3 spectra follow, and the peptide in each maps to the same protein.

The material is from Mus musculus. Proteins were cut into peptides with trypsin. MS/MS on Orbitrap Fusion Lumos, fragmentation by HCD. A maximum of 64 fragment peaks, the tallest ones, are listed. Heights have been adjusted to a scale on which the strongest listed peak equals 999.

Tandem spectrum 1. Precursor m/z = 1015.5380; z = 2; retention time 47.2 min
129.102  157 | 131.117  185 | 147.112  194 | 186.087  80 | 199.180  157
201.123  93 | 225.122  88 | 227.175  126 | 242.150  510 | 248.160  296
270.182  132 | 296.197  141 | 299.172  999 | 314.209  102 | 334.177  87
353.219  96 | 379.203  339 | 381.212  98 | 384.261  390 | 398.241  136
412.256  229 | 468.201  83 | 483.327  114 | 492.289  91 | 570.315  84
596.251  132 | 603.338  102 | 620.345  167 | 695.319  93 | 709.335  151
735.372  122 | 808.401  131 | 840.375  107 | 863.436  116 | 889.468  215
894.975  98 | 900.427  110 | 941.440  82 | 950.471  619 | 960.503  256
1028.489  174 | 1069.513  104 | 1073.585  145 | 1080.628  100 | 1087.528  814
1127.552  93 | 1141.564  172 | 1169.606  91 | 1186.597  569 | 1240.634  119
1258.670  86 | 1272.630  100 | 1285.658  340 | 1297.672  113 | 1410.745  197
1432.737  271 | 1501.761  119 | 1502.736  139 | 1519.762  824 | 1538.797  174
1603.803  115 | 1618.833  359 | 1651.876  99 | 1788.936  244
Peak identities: 129.102 [y1-H2O], 147.112 [y1], 186.087 [int. QG], 225.122 [b2-NH3], 242.150 [b2], 248.160 [y2], 270.182 [int. GLV], 299.172 [b3], 334.177 [int. VSF], 379.203 [y3], 384.261 [a4], 398.241 [int. QGLV], 412.256 [b4], 492.289 [y4], 620.345 [y5], 735.372 [y6], 863.436 [y7], 894.975 [y16 2+], 950.471 [y8], 1069.513 [y9-H2O], 1080.628 [b10], 1087.528 [y9], 1186.597 [y10], 1285.658 [y11], 1410.745 [b13], 1432.737 [y12], 1501.761 [y13-H2O], 1502.736 [y13-NH3], 1519.762 [y13], 1538.797 [b14], 1618.833 [y14], 1651.876 [b15], 1788.936 [y16]
Matches:
1. LQGLVSFVVHSQDQIMTK	very strong

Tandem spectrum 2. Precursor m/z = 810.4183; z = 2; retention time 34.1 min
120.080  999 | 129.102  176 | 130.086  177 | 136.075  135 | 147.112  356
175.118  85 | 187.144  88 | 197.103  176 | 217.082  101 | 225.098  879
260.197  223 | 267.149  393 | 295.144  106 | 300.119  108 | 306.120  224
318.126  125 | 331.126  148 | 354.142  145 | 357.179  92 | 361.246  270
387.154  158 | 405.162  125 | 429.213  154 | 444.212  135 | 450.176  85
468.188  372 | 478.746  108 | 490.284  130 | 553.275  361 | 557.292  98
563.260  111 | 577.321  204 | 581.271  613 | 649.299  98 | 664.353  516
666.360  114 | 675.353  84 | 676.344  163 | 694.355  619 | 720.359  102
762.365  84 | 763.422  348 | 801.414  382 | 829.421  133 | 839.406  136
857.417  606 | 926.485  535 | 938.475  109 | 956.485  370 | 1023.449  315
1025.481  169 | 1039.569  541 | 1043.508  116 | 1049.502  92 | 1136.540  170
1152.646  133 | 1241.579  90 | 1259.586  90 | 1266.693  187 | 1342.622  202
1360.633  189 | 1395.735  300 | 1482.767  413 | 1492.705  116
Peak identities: 129.102 [y1-H2O], 130.086 [y1-NH3], 136.075 [immonium Y], 147.112 [y1], 197.103 [a2], 217.082 [int. SE], 225.098 [b2], 260.197 [y2], 331.126 [int. SEN], 354.142 [b3], 357.179 [int. ENI], 361.246 [y3], 405.162 [int. SSET], 429.213 [b7 2+], 444.212 [int. SENI], 450.176 [b4-H2O], 468.188 [b4], 478.746 [b8 2+], 490.284 [y4], 553.275 [a5], 563.260 [b5-H2O], 577.321 [y5], 581.271 [b5], 664.353 [y6], 666.360 [a6], 676.344 [b6-H2O], 694.355 [b6], 763.422 [y7], 801.414 [parent-H2O 2+], 829.421 [a7], 839.406 [b7-H2O], 857.417 [b7], 926.485 [y8], 938.475 [b8-H2O], 956.485 [b8], 1039.569 [y9], 1043.508 [b9], 1152.646 [y10], 1241.579 [b11-H2O], 1259.586 [b11], 1266.693 [y11], 1342.622 [b12-H2O], 1360.633 [b12], 1395.735 [y12], 1482.767 [y13]
Matches:
1. HSENILYVSSETIK	very strong

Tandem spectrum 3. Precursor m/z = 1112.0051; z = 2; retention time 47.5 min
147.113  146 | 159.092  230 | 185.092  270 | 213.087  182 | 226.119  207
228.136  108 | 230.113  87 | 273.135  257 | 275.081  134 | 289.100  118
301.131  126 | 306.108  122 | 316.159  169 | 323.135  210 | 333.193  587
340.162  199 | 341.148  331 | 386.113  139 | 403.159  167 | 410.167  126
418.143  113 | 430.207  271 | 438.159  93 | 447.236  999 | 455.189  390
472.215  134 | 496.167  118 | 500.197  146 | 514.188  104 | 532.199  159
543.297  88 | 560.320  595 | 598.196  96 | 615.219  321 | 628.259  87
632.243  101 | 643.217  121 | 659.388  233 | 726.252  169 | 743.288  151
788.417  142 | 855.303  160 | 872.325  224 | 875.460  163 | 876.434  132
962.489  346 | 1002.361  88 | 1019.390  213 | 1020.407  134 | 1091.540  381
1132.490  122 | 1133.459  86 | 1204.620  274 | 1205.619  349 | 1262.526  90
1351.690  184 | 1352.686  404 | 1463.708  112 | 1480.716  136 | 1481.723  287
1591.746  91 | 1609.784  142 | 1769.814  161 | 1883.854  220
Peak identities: 147.113 [y1], 159.092 [immonium W], 185.092 [a2], 213.087 [b2], 226.119 [int. PQ], 228.136 [int. IN], 273.135 [int. NW-CO], 275.081 [int. NC[Carbamidomethyl]], 301.131 [int. NW], 323.135 [b3-H2O], 333.193 [y2], 340.162 [int. PQN], 341.148 [b3], 418.143 [int. C[Carbamidomethyl]QE], 430.207 [y3-NH3], 438.159 [b4-NH3], 447.236 [y3], 455.189 [b4], 500.197 [int. PQNC[Carbamidomethyl]], 543.297 [y4-NH3], 560.320 [y4], 598.196 [b5-NH3], 615.219 [b5], 659.388 [y5], 726.252 [b6-NH3], 743.288 [b6], 855.303 [b7-NH3], 872.325 [b7], 875.460 [y7], 962.489 [y8], 1002.361 [b8-NH3], 1019.390 [b8], 1091.540 [y9], 1132.490 [b9], 1204.620 [y10], 1205.619 [y10 13C], 1351.690 [y11], 1463.708 [y12-NH3], 1480.716 [y12], 1591.746 [y13-NH3]
Matches:
1. DPQNC[Carbamidomethyl]QEFLESSEVINWK	very strong

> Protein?
Glycine N-acyltransferase (Glyat, Q91XE0).

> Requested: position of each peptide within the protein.
DPQNCQEFLESSEVINWK (82-99), HSENILYVSSETIK (128-141), LQGLVSFVVHSQDQIMTK (239-256).

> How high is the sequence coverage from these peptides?
A total of 50 of 296 residues (17%).